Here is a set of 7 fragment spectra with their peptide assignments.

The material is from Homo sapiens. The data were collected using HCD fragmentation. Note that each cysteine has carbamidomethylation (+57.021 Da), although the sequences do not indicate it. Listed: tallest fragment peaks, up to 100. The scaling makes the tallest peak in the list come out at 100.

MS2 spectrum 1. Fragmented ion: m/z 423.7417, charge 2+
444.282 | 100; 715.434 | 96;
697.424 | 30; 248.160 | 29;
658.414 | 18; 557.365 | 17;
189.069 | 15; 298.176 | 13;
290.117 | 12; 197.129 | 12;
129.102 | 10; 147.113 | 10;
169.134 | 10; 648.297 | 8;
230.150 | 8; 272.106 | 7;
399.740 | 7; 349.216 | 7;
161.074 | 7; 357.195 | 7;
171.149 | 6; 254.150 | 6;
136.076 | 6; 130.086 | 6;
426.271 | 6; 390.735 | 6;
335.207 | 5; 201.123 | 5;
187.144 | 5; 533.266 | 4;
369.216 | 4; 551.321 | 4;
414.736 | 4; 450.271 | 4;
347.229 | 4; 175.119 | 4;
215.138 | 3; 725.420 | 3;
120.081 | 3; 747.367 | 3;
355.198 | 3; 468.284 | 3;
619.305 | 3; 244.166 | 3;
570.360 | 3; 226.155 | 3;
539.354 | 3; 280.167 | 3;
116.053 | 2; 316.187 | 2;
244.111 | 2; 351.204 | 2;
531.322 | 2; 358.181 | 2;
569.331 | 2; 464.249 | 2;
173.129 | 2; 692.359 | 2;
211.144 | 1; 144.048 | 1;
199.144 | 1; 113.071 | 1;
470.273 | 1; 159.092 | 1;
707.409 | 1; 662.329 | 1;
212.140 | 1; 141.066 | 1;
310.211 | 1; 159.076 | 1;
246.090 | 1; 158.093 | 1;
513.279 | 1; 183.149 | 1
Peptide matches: {"MGTLPVTK": "high"}
Theoretical neutral mass: 845.4681 Da; Taxon: Homo sapiens; Residues the ladder does not order: none
Labelled peaks: 147.11 [y1]; 248.16 [y2]; 347.23 [y3]; 444.28 [y4]; 557.37 [y5]; 658.41 [y6]; 715.43 [y7]; 189.07 [b2]; 290.12 [b3]; 129.10 [y1-H2O]; 130.09 [y1-NH3]; 230.15 [y2-H2O]; 426.27 [y4-H2O]; 539.35 [y5-H2O]; 697.42 [y7-H2O]; 349.22 [y7-H2O++]; 272.11 [b3-H2O]; 161.07 [a2]; 414.74 [p-H2O++]; 141.07 [int. GT-H2O]; 159.08 [int. GT]; 169.13 [int. PV-CO]; 173.13 [int. VT-CO]; 183.15 [int. LP-CO]; 187.14 [int. TL-CO]; 197.13 [int. PV]; 201.12 [int. VT]; 211.14 [int. LP]; 215.14 [int. TL]; 280.17 [int. PVT-H2O]; 298.18 [int. PVT]; 310.21 [int. LPV]; 369.22 [int. GTLP]

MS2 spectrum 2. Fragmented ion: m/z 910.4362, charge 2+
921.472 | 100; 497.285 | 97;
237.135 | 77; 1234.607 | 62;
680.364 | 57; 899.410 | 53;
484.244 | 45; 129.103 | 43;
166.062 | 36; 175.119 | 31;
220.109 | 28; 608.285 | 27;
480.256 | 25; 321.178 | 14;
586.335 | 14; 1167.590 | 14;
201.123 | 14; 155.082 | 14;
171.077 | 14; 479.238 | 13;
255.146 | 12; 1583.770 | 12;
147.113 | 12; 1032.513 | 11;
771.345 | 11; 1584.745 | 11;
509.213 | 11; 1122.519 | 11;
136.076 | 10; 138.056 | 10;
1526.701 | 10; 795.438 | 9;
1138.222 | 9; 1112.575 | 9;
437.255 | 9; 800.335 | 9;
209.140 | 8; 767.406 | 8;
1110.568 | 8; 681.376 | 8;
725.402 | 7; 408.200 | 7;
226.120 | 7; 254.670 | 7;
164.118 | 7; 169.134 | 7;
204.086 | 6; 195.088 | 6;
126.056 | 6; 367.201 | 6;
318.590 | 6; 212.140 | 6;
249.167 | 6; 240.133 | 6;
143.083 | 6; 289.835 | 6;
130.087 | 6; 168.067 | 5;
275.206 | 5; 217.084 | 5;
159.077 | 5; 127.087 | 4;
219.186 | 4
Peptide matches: {"VHGNAEYQPGSPVYSSK": "high"}
Theoretical neutral mass: 1818.8537 Da; Taxon: Homo sapiens; Residues the ladder does not order: V1-H2, G3-N4, P9-S11, P12-V13
Labelled peaks: 147.11 [y1]; 321.18 [y3]; 484.24 [y4]; 680.36 [y6]; 921.47 [y9]; 237.14 [b2]; 408.20 [b4]; 479.24 [b5]; 608.29 [b6]; 771.35 [b7]; 899.41 [b8]; 129.10 [y1-H2O]; 130.09 [y1-NH3]; 1032.51 [y10-NH3]; 209.14 [a2]; 127.09 [int. PG-CO]; 155.08 [int. PG]; 195.09 [int. HG]; 226.12 [int. QP]; 136.08 [imm Y]

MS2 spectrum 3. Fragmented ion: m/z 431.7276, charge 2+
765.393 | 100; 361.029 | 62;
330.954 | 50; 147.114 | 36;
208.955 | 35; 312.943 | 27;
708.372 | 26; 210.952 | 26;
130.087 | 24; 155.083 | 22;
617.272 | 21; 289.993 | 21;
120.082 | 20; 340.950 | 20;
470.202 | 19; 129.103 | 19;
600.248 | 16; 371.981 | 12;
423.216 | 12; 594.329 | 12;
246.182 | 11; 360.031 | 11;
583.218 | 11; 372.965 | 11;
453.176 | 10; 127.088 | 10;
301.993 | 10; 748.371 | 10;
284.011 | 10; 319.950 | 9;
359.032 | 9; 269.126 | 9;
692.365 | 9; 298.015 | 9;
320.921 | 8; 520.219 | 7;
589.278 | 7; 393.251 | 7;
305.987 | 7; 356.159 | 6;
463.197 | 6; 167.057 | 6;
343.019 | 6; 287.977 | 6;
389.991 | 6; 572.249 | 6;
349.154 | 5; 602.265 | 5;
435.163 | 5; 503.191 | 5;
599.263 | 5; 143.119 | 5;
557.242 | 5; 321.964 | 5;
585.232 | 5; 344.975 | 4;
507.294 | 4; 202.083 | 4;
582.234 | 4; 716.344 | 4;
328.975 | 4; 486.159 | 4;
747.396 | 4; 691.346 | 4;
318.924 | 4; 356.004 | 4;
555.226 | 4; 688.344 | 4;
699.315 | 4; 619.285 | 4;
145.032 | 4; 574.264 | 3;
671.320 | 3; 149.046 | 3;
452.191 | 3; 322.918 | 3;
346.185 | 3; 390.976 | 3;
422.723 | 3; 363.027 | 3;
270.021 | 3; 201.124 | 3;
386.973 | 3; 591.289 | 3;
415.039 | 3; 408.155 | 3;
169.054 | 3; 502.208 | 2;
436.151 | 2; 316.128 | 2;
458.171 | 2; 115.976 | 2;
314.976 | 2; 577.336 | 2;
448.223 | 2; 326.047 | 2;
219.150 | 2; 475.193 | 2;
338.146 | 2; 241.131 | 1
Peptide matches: {"PGNSNFVK": "high"}
Theoretical neutral mass: 861.4345 Da; Taxon: Homo sapiens; Residues the ladder does not order: none
Labelled peaks: 147.11 [y1]; 246.18 [y2]; 393.25 [y3]; 507.29 [y4]; 594.33 [y5]; 708.37 [y6]; 765.39 [y7]; 155.08 [b2]; 269.13 [b3]; 356.16 [b4]; 470.20 [b5]; 617.27 [b6]; 716.34 [b7]; 129.10 [y1-H2O]; 130.09 [y1-NH3]; 691.35 [y6-NH3]; 748.37 [y7-NH3]; 338.15 [b4-H2O]; 452.19 [b5-H2O]; 453.18 [b5-NH3]; 599.26 [b6-H2O]; 600.25 [b6-NH3]; 699.32 [b7-NH3]; 127.09 [a2]; 241.13 [a3]; 589.28 [a6]; 688.34 [a7]; 422.72 [p-H2O++]; 423.22 [p-NH3++]; 202.08 [int. NS]; 316.13 [int. NSN]; 349.15 [int. SNF]; 448.22 [int. SNFV]; 463.20 [int. NSNF]; 120.08 [imm F]

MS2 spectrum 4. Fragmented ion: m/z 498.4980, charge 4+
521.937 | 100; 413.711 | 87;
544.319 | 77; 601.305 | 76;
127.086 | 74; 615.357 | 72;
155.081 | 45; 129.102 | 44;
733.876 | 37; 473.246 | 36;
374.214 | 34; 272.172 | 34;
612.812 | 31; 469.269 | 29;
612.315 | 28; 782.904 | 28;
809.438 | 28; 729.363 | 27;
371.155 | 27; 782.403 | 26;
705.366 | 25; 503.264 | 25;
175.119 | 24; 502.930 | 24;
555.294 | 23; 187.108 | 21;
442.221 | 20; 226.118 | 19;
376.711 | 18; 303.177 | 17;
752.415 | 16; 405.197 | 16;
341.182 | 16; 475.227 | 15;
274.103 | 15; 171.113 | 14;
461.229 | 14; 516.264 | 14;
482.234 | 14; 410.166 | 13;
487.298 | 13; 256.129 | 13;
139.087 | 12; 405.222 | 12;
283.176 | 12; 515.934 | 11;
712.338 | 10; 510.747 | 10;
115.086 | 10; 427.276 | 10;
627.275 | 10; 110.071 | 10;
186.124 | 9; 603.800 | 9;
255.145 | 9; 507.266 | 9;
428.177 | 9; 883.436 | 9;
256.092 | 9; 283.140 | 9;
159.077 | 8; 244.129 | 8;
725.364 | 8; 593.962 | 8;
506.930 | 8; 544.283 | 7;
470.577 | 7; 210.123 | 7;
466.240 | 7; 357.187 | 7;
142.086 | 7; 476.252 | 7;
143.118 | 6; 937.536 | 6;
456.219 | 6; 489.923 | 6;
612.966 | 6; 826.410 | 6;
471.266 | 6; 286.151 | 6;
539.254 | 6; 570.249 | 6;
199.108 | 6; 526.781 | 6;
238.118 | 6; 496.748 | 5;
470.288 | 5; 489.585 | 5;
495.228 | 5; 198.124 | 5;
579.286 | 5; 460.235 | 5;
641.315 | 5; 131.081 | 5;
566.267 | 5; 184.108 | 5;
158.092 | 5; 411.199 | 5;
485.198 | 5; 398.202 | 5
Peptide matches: {"GPTGDPGKN(deam)GDKGHAGLAGARG": "fairly high"}
Theoretical neutral mass: 1989.9617 Da; Taxon: Homo sapiens; Residues the ladder does not order: G1-P2, G4-D5, N9-G10, D11-G13, H14-G16, L17-G19, A20-G22
Labelled peaks: 303.18 [y3]; 544.32 [y6]; 809.44 [y9]; 405.22 [y9++]; 555.29 [y12++]; 641.32 [y14++]; 705.37 [y15++]; 470.58 [y15+++]; 733.88 [y16++]; 489.59 [y16+++]; 782.40 [y17++]; 521.94 [y17+++]; 579.29 [y19+++]; 612.97 [y20+++]; 155.08 [b2]; 256.13 [b3]; 428.18 [b5]; 286.15 [y3-NH3]; 725.36 [y16-NH3++]; 238.12 [b3-H2O]; 410.17 [b5-H2O]; 127.09 [a2]; 256.09 [int. TGD-H2O]; 274.10 [int. TGD]; 283.18 [int. PGK]; 371.16 [int. PTGD]; 398.20 [int. DPGK]; 570.25 [int. PGKN(deam)GD]; 110.07 [imm H]; 489.92 [y16+++ isotope]; 782.90 [y17++ isotope]

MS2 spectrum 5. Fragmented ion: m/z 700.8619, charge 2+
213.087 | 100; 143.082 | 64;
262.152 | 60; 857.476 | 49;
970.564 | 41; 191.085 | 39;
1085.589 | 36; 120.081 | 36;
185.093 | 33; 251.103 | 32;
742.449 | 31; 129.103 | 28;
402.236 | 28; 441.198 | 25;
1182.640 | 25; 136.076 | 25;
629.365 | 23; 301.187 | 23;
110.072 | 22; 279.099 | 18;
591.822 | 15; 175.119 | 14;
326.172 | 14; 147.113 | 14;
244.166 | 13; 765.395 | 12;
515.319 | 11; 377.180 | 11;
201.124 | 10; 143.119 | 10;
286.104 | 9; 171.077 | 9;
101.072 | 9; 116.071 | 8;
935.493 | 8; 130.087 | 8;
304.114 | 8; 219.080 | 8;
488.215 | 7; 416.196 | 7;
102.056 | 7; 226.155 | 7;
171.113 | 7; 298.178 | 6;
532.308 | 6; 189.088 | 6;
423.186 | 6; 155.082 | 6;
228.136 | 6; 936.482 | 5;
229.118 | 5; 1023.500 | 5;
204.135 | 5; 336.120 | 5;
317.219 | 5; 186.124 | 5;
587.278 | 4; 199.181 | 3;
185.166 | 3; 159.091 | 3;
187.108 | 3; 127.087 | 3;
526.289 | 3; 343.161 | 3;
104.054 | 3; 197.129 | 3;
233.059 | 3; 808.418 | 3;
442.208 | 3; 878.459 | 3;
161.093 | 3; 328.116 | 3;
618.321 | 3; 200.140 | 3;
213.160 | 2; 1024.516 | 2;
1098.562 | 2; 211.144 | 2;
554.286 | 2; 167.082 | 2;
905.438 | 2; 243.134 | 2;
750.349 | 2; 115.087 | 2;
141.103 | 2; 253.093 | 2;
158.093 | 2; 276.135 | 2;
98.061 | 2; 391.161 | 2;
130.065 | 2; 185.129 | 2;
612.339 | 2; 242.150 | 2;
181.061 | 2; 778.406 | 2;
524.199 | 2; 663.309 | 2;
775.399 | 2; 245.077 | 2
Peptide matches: {"SMPDIDLNLTGPK": "high"}
Theoretical neutral mass: 1399.7017 Da; Taxon: Homo sapiens; Residues the ladder does not order: S1-M2
Labelled peaks: 147.11 [y1]; 244.17 [y2]; 301.19 [y3]; 402.24 [y4]; 515.32 [y5]; 629.37 [y6]; 742.45 [y7]; 857.48 [y8]; 970.56 [y9]; 1085.59 [y10]; 1182.64 [y11]; 591.82 [y11++]; 219.08 [b2]; 129.10 [y1-H2O]; 130.09 [y1-NH3]; 226.16 [y2-H2O]; 612.34 [y6-NH3]; 191.09 [a2]; 326.17 [int. PDI]; 343.16 [int. DLN]; 441.20 [int. PDID]; 554.29 [int. PDIDL]; 104.05 [imm M]

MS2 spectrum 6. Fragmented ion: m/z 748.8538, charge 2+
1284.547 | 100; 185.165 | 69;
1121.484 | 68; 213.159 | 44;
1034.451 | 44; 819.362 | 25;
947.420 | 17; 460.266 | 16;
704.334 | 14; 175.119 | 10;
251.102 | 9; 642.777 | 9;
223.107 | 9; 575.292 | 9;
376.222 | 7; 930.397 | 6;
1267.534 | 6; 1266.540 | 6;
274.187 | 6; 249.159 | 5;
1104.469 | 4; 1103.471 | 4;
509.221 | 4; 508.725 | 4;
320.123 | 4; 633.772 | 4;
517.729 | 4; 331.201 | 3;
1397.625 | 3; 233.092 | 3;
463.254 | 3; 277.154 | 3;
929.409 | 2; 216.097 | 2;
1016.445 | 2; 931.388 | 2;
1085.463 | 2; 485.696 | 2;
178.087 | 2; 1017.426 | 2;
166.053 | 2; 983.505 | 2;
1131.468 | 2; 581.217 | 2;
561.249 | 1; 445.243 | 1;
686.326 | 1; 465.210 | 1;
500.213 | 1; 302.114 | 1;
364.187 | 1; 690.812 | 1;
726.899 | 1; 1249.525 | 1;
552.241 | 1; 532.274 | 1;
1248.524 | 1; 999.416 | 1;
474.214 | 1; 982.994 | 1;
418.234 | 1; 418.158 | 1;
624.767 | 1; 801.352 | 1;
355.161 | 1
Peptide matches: {"VIYSSQDEDWVR": "high"}
Theoretical neutral mass: 1495.6943 Da; Taxon: Homo sapiens; Residues the ladder does not order: none
Labelled peaks: 175.12 [y1]; 274.19 [y2]; 460.27 [y3]; 575.29 [y4]; 704.33 [y5]; 819.36 [y6]; 947.42 [y7]; 474.21 [y7++]; 1034.45 [y8]; 517.73 [y8++]; 1121.48 [y9]; 561.25 [y9++]; 1284.55 [y10]; 642.78 [y10++]; 1397.63 [y11]; 213.16 [b2]; 376.22 [b3]; 463.25 [b4]; 686.33 [y5-H2O]; 801.35 [y6-H2O]; 929.41 [y7-H2O]; 930.40 [y7-NH3]; 465.21 [y7-H2O++]; 1016.45 [y8-H2O]; 1017.43 [y8-NH3]; 508.73 [y8-H2O++]; 509.22 [y8-NH3++]; 1103.47 [y9-H2O]; 552.24 [y9-H2O++]; 1266.54 [y10-H2O]; 633.77 [y10-H2O++]; 690.81 [y11-NH3++]; 445.24 [b4-H2O]; 532.27 [b5-H2O]; 185.17 [a2]; 216.10 [int. SQ]; 223.11 [int. YS-CO]; 233.09 [int. YS-H2O]; 249.16 [int. IY-CO]; 251.10 [int. YS]; 277.15 [int. IY]; 302.11 [int. DW]; 364.19 [int. IYS]; 418.16 [int. SSQD]; 1104.47 [y9-H2O isotope]; 1267.53 [y10-H2O isotope]

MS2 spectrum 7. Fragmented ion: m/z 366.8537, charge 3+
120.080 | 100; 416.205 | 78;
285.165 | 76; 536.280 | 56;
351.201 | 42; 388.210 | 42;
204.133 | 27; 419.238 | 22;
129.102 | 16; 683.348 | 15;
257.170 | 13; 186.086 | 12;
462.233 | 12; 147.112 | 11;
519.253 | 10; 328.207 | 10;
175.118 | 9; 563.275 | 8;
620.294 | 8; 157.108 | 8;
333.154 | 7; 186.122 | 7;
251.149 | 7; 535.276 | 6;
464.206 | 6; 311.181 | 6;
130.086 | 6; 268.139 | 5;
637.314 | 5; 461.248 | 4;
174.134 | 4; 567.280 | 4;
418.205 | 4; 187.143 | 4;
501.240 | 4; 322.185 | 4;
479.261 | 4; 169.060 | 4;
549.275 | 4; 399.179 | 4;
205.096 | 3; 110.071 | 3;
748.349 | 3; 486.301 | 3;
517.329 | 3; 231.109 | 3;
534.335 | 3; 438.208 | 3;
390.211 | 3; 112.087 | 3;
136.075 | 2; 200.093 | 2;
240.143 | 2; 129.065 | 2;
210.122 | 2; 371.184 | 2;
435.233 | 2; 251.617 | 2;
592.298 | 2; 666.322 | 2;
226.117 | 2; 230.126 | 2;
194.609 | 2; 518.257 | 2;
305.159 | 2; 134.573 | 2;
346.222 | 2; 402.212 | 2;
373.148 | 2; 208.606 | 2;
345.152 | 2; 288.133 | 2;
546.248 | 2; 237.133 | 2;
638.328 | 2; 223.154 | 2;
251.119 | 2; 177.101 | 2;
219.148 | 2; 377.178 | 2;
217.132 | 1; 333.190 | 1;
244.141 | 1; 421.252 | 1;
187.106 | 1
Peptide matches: {"RQMFGQFGK": "high"}
Theoretical neutral mass: 1097.5440 Da; Residues the ladder does not order: R1-Q2
Labelled peaks: 147.11 [y1]; 204.13 [y2]; 351.20 [y3]; 479.26 [y4]; 536.28 [y5]; 683.35 [y6]; 285.17 [b2]; 416.21 [b3]; 208.61 [b3++]; 563.28 [b4]; 620.29 [b5]; 748.35 [b6]; 129.10 [y1-H2O]; 130.09 [y1-NH3]; 186.12 [y2-H2O]; 187.11 [y2-NH3]; 333.19 [y3-H2O]; 461.25 [y4-H2O]; 462.23 [y4-NH3]; 519.25 [y5-NH3]; 666.32 [y6-NH3]; 268.14 [b2-NH3]; 134.57 [b2-NH3++]; 399.18 [b3-NH3]; 200.09 [b3-NH3++]; 546.25 [b4-NH3]; 257.17 [a2]; 388.21 [a3]; 535.28 [a4]; 592.30 [a5]; 177.10 [int. FG-CO]; 186.09 [int. GQ]; 205.10 [int. FG]; 333.15 [int. FGQ]; 112.09 [imm R-NH3]; 120.08 [imm F]